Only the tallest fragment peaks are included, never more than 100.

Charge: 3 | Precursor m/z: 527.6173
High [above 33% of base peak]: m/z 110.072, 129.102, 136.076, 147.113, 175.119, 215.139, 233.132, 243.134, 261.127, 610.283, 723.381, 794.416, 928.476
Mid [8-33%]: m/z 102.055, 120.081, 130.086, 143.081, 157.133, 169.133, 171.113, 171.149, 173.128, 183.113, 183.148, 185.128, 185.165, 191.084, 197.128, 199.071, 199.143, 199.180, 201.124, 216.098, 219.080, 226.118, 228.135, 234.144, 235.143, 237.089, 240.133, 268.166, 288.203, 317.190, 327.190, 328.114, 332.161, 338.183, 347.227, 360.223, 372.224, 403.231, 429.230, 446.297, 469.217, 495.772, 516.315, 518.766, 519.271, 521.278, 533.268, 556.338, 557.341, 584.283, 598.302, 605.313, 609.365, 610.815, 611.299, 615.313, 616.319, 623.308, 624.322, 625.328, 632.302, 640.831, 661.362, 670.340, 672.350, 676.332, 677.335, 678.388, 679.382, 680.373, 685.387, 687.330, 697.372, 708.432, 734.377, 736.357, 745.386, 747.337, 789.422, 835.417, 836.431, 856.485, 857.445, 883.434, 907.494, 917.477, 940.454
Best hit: ITREDIEAHLAANK, probability 99%
PTMs: none | Elemental formula: C67H113N21O23 | Explained intensity: 26% | Cleavages seen: 9 of 13 | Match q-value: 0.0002 | From protein: Dihydrolipoyllysine-residue succinyltransferase component of 2-oxoglutarate dehydrogenase complex (VC_2086, Q9KQB4) | Protein positions: 140-153 | Order not shown by the fragments: R3-D5, I6-E7, A12-N13
Fragment matches:
m/z 129.102: y1-H2O
m/z 110.072: imm(H)
m/z 147.113: y1
m/z 215.139: b2
m/z 928.476: b8
m/z 102.055: imm(E)
m/z 533.268: b9²⁺
m/z 857.445: b7
m/z 130.086: y1-NH3
m/z 197.128: b2-H2O
m/z 429.230: b7²⁺
m/z 616.319: b11-H2O²⁺
m/z 625.328: b11²⁺
m/z 516.315: y5
m/z 615.313: b5
m/z 403.231: y4
m/z 327.190: y6²⁺
m/z 836.431: y8-NH3
m/z 734.377: y13²⁺

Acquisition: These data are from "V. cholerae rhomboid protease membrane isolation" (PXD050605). Sample origin: Vibrio cholerae O1 biovar El Tor str. N16961. The sample was digested using trypsin. These spectra were measured on Orbitrap Fusion Lumos.